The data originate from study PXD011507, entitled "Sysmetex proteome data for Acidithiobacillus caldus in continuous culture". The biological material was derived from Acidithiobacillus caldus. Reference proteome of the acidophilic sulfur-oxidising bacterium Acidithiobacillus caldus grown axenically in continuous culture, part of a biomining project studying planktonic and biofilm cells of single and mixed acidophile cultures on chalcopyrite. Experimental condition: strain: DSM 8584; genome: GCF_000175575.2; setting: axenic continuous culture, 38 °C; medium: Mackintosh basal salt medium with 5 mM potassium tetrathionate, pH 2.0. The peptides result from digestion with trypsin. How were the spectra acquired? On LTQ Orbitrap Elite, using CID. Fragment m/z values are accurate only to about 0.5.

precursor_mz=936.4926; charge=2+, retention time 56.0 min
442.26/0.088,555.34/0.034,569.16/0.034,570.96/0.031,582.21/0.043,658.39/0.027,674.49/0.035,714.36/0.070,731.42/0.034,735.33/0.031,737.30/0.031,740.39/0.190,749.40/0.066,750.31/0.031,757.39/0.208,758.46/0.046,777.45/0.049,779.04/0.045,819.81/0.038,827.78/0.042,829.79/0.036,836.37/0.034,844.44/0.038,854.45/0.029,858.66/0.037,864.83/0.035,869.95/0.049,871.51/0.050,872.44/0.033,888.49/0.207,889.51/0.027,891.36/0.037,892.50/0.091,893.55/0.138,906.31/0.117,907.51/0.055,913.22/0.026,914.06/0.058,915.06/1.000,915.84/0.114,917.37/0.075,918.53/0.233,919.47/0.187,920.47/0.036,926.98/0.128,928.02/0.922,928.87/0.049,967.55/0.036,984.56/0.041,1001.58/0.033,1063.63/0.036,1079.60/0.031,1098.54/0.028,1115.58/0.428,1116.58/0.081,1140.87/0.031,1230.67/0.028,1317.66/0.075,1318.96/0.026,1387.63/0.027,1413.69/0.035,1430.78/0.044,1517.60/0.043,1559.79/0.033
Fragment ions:
y4: 442.26
y8: 888.49
y9: 1001.58
y10: 1115.58
y11: 1230.67
y12: 1317.66
y14: 1559.79
b4: 555.34
b6: 757.39
b12: 1430.78
y10-NH3: 1098.54
b6-NH3: 740.39
b7-NH3: 854.45
b8-NH3: 967.55
b9-H2O: 1063.63
b12-NH3: 1413.69
precursor-H2O(2+): 926.98
b6 isotope: 758.46
y8 isotope: 889.51
y10 isotope: 1116.58
Ranking:
- (carb)-LRLESDNIPYGEVAPR | probable
Error: +9.0 ppm | Intensity explained: 30% | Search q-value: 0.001 | Stretches of unproven order: L1-R2, L3-E4, P9-E12, V13-R16